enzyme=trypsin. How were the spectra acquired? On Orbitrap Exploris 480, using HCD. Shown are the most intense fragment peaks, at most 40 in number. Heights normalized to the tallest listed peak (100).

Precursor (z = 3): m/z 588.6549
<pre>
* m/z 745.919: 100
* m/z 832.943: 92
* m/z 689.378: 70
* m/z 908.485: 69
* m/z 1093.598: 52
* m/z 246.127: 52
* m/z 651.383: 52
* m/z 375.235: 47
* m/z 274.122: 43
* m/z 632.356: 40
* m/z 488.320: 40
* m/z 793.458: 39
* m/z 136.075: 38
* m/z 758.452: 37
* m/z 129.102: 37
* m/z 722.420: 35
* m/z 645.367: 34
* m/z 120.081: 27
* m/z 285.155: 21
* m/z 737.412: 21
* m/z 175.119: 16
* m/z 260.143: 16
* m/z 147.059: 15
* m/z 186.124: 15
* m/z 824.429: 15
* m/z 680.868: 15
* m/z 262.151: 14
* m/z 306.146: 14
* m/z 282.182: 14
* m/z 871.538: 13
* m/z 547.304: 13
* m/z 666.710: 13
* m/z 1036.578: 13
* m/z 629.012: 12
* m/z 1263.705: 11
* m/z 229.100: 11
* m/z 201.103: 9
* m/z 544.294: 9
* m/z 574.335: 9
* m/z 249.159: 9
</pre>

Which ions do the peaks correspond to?
y1 = 175.119, y2 = 262.151, y3 = 375.235, y4 = 488.320, y5 = 651.383, y6 = 722.420, y7 = 793.458, y8 = 908.485, y9 = 1036.578, y10 = 1093.598, y10^2 = 547.304, y12 = 1263.705, y12^2 = 632.356, y13^2 = 689.378, y14^2 = 745.919, y15^2 = 832.943, b2 = 274.122, y13-NH3^2 = 680.868, y14-NH3^2 = 737.412, y15-NH3^2 = 824.429, a2 = 246.127, int GK = 186.124, int LNG = 285.155, int AAY = 306.146, imm Y = 136.075

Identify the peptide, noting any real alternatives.
VC(+71.04)LNGLGKDAAYIISR
P(correct): 90%
Also possible: none found

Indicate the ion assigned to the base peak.
Ion: y14^2. m/z: 745.919. Corresponds to the last 14 residues (LNGLGKDAAYIISR), charge 2+.

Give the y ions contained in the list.
y1, y2, y3, y4, y5, y6, y7, y8, y9, y10, y12, y13, y14 and y15.